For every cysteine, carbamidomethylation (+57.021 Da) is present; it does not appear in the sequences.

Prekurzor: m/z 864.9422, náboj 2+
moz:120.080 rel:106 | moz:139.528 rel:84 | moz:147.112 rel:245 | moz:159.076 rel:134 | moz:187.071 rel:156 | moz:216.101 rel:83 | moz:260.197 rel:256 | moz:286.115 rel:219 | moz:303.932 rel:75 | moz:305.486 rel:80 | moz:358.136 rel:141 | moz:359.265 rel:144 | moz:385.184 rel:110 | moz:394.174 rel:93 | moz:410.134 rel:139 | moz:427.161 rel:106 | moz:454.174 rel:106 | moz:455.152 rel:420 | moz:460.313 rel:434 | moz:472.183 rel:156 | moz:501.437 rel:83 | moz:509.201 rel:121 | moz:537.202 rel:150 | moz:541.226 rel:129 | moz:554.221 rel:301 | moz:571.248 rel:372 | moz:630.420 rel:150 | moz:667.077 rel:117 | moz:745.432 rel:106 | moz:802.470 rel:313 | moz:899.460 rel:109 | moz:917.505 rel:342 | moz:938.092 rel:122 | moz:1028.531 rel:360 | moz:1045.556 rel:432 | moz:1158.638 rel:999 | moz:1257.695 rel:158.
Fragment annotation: 147.11 -> y1, 159.08 -> a2, 187.07 -> b2, 260.20 -> y2, 286.12 -> internal NGN, 358.14 -> b4, 359.27 -> y3, 385.18 -> internal NGNV, 455.15 -> b5-NH3, 460.31 -> y4, 472.18 -> b5, 554.22 -> b6-NH3, 571.25 -> b6, 630.42 -> y6, 802.47 -> y8, 1028.53 -> y10-NH3, 1045.56 -> y10, 1158.64 -> y11, 1257.70 -> y12
Match: DANGNVLQDGDAVTVIK (confident)
PTMs: none | Elemental formula: C72H121N21O28 | Theoretical neutral mass: 1727.8690 Da | Bond coverage: 11 of 16 | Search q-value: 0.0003

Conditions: Protease used: trypsin. Precursors were fragmented using HCD; instrument: Q Exactive HF.